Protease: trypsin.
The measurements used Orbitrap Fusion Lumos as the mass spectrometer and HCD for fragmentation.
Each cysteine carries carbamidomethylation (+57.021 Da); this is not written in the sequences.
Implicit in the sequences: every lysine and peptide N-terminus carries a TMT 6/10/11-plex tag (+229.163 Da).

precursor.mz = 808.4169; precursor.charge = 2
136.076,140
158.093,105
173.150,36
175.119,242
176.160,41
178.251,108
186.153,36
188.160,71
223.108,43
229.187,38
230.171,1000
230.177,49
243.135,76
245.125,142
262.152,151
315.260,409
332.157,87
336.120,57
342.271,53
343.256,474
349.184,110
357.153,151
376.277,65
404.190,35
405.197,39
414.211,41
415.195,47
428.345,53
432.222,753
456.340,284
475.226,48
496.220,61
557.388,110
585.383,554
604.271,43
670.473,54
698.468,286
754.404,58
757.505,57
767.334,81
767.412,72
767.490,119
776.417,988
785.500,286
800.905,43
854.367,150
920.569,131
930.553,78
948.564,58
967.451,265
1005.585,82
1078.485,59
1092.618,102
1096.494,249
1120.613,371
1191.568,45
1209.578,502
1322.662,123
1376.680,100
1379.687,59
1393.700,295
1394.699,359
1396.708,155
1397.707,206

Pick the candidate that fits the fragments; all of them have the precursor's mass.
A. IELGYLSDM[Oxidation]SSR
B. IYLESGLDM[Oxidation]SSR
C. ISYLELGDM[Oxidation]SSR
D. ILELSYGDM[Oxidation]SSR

ILELSYGDM[Oxidation]SSR (D). Matched b and y ions per candidate: 8 for A, 7 for B, 8 for C and 12 for D.

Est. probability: 99%
Annotation: 136.08 imm Y; 158.09 y(1)-NH3; 175.12 y(1); 230.17 cleaved tag; 245.13 y(2)-NH3; 262.15 y(2); 315.26 a(1); 332.16 y(3)-NH3; 336.12 int. YGD; 343.26 b(1); 349.18 y(3); 428.35 a(2); 432.22 y(4)-CH4SO; 456.34 b(2); 496.22 y(4); 557.39 a(3); 585.38 b(3); 604.27 y(6)-CH4SO; 670.47 a(4); 698.47 b(4); 757.51 a(5); 767.33 y(7)-CH4SO; 767.49 b(5)-H2O; 776.42 p-CH4SO++; 785.50 b(5); 854.37 y(8)-CH4SO; 920.57 a(6); 930.55 b(6)-H2O; 948.56 b(6); 967.45 y(9)-CH4SO; 1005.59 b(7); 1092.62 a(8); 1096.49 y(10)-CH4SO; 1120.61 b(8); 1209.58 y(11)-CH4SO